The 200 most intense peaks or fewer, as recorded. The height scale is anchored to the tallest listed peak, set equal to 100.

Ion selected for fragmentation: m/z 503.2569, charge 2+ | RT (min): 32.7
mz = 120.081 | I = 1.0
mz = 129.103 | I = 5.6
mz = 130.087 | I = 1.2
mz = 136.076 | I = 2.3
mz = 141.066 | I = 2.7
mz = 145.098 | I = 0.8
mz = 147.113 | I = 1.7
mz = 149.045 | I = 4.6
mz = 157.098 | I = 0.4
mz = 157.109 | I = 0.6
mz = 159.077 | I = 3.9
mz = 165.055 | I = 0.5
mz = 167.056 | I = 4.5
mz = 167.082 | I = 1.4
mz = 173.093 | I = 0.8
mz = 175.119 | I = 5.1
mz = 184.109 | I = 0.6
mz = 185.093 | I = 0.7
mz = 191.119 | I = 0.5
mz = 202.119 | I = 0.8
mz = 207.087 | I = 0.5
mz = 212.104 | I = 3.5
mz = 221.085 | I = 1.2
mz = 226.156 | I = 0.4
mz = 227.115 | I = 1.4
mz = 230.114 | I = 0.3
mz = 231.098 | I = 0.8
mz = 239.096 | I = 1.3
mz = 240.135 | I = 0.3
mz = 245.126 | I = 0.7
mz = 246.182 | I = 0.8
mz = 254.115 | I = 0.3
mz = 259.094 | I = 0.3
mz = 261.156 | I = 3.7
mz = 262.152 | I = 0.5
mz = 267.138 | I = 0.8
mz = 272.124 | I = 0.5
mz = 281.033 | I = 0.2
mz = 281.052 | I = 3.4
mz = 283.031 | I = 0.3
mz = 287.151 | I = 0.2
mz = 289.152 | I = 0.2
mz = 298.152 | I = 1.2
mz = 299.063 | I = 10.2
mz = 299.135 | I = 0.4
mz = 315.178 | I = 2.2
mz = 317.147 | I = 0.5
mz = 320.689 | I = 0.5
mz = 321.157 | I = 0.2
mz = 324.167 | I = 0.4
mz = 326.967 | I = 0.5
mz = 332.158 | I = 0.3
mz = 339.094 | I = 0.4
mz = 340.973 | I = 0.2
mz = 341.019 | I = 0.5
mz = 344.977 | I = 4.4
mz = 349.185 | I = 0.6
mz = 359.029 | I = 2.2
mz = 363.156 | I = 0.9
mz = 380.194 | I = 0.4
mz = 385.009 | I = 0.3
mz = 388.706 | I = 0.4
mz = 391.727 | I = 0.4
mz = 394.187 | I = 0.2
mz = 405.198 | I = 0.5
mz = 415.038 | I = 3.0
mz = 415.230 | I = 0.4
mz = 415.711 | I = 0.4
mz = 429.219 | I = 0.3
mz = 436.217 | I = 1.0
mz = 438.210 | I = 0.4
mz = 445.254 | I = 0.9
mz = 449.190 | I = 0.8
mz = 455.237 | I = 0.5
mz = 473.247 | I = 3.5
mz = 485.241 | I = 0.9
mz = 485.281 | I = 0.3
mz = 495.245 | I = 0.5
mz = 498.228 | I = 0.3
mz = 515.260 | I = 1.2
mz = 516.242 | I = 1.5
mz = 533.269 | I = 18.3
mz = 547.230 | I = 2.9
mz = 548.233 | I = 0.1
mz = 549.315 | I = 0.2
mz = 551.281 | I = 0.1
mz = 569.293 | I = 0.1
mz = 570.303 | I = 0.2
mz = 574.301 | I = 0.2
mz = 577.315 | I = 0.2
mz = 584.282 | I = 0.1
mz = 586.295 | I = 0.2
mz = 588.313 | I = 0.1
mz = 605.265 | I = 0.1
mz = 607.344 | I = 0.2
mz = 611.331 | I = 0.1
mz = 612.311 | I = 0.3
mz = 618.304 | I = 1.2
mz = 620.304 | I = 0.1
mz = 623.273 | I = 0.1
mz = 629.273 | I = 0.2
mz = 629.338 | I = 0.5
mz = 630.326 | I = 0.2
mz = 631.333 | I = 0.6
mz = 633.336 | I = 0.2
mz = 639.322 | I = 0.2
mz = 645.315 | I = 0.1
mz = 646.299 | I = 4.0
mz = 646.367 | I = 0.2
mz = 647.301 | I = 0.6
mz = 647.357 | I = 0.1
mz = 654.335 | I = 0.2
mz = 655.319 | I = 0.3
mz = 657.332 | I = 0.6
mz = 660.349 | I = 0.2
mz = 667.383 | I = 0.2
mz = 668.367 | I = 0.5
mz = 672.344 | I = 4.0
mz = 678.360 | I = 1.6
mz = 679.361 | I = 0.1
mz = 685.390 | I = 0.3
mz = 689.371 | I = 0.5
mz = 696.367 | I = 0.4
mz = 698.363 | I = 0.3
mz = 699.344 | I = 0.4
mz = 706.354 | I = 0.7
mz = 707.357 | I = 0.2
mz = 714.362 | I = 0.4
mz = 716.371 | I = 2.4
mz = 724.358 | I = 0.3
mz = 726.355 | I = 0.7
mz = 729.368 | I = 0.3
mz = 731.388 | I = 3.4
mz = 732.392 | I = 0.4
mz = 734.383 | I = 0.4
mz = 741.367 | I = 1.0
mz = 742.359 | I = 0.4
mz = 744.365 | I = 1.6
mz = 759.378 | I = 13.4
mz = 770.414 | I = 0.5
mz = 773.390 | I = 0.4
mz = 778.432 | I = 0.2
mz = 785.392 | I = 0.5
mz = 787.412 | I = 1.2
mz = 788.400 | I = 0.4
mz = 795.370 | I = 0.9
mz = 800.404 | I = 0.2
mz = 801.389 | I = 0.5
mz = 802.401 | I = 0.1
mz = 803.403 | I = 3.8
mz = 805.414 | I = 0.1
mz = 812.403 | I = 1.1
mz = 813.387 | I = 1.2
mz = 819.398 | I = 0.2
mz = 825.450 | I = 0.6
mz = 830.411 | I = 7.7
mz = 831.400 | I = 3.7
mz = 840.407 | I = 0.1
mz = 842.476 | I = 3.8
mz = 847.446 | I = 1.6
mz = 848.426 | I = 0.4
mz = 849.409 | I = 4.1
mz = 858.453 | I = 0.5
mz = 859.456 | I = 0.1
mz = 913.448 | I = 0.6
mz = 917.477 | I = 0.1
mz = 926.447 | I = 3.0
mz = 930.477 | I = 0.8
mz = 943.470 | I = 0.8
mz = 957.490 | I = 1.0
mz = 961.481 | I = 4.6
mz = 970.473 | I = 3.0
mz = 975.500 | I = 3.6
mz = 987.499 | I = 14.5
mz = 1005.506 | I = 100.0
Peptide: GTASRPSSSR
Probability: 0.99
Could also be: none in contention
Modified residues: none
Molecular formula: C38H68N16O16
Precursor error: -0.7 ppm
Share of listed intensity explained: 58%
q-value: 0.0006
Source protein: Vimentin (VIM, P08670)
Location: 19-28
Protein's organism: Homo sapiens
Residues the ladder does not order: G1-T2
Fragment assignments: 141.066 -> b2-H2O | 157.109 -> y1-H2O | 159.077 -> b2 | 175.119 -> y1 | 202.119 -> a3 | 212.104 -> b3-H2O | 230.114 -> b3 | 245.126 -> y2-NH3 | 254.115 -> int PSS-H2O | 262.152 -> y2 | 267.138 -> y5++ | 272.124 -> int PSS | 289.152 -> a4 | 299.135 -> b4-H2O | 315.178 -> int ASR | 317.147 -> b4 | 332.158 -> y3-NH3 | 349.185 -> y3 | 380.194 -> y7-NH3++ | 388.706 -> y7++ | 415.711 -> y8-NH3++ | 436.217 -> y4 | 445.254 -> a5 | 455.237 -> b5-H2O | 473.247 -> b5 | 515.260 -> y5-H2O | 516.242 -> y5-NH3 | 533.269 -> y5 | 570.303 -> b6 | 629.338 -> a7 | 639.322 -> b7-H2O | 657.332 -> b7 | 672.344 -> y6-NH3 | 689.371 -> y6 | 716.371 -> a8 | 726.355 -> b8-H2O | 744.365 -> b8 | 759.378 -> y7-NH3 | 803.403 -> a9 | 813.387 -> b9-H2O | 830.411 -> y8-NH3 | 831.400 -> b9 | 847.446 -> y8 | 930.477 -> y9-H2O | 1005.506 -> precursor

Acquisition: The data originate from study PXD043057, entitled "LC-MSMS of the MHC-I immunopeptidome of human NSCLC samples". Organism of origin: Homo sapiens. Sample details: material: lung tumor tissue; clinical group: non-small cell lung carcinoma; extract: MHC class I immunoprecipitation (W6/32), eluted peptides. The spectra come from peptides that were not subjected to protease digestion. The data come from orbitrap.